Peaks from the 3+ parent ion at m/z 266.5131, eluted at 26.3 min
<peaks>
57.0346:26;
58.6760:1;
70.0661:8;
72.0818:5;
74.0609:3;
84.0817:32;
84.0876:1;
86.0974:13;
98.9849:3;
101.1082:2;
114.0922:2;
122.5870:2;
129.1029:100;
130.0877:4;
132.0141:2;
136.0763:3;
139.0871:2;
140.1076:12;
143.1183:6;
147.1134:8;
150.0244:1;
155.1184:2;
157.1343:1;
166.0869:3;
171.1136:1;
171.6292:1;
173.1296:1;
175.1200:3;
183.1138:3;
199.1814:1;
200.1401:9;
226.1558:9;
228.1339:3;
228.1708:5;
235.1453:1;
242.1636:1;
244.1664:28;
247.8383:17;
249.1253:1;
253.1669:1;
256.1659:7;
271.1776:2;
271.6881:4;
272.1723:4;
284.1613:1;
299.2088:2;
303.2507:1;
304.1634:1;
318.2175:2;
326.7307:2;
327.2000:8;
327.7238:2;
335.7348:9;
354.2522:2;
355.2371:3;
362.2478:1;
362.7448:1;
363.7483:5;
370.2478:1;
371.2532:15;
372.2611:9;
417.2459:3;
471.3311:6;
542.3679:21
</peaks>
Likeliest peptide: PKTVKPK
P(correct): 0.60
Observed mass: 796.517 Da
Peak assignments: y1-H2O at 129.1029, K-NH3 immonium at 84.0817, y2 at 244.1664, y3 at 372.2611, b2 at 226.1558, b3 at 327.2000, P immonium at 70.0661, y1 at 147.1134, y4 at 471.3311, V immonium at 72.0818, y1-NH3 at 130.0877, y1(2+) at 74.0609, y3-NH3 at 355.2371, a3 at 299.2088, K immonium at 101.1082, y3-H2O at 354.2522, y2(2+) at 122.5870

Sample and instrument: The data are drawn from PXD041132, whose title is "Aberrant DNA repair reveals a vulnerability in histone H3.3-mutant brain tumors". The sample was prepared from Homo sapiens. The sample: strain: U2OS; material: cells (histone gel bands from total extract). The digesting enzyme was trypsin. MS2 spectra: HCD, acquired on Q Exactive HF.